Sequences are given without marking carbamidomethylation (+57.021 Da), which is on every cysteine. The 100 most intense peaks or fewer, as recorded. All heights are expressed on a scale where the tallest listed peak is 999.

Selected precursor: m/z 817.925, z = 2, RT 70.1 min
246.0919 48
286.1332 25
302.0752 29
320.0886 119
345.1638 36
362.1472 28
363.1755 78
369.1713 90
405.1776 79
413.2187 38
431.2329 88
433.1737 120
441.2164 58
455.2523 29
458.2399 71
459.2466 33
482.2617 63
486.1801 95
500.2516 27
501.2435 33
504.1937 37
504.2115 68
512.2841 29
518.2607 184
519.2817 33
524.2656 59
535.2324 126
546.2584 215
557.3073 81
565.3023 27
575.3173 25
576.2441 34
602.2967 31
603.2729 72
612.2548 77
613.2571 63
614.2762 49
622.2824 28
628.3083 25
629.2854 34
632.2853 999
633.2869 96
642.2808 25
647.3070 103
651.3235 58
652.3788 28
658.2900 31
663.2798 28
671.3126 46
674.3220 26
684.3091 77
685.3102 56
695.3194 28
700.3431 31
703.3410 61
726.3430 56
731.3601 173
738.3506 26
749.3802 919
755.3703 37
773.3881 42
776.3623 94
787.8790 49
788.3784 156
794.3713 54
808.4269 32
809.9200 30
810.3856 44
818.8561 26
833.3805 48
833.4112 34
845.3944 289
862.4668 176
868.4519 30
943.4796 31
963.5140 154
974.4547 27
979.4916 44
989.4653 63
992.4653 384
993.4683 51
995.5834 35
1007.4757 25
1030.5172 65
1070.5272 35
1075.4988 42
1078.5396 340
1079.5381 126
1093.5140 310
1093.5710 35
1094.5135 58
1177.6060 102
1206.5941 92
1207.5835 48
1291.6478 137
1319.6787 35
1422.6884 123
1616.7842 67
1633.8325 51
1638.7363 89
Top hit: VIMNVDTLPQTFEK
P(correct): 99%
Not ruled out: none in contention
Formula: C73H119N17O23S
Share of listed intensity explained: 32%
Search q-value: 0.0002
Ions assigned: y6 = 749.3802; y9 = 1078.5396; y7 = 862.4668; y6-H2O = 731.3601; y8 = 963.5140; y11 = 1291.6478; y9 13C = 1079.5381; y12 = 1422.6884; y10 = 1177.6060; b5 = 557.3073; internal PQTFE = 603.2729; b4 = 458.2399; y8++ = 482.2617; y12-NH3++ = 703.3410; y4 = 524.2656; b4-NH3 = 441.2164; b7 = 773.3881; b7-H2O = 755.3703; b10-H2O = 1093.5710; b4 13C = 459.2466; b8-H2O = 868.4519

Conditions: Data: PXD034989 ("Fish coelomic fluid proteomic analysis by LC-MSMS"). Protease used: trypsin. Instrument used: timsTOF Pro.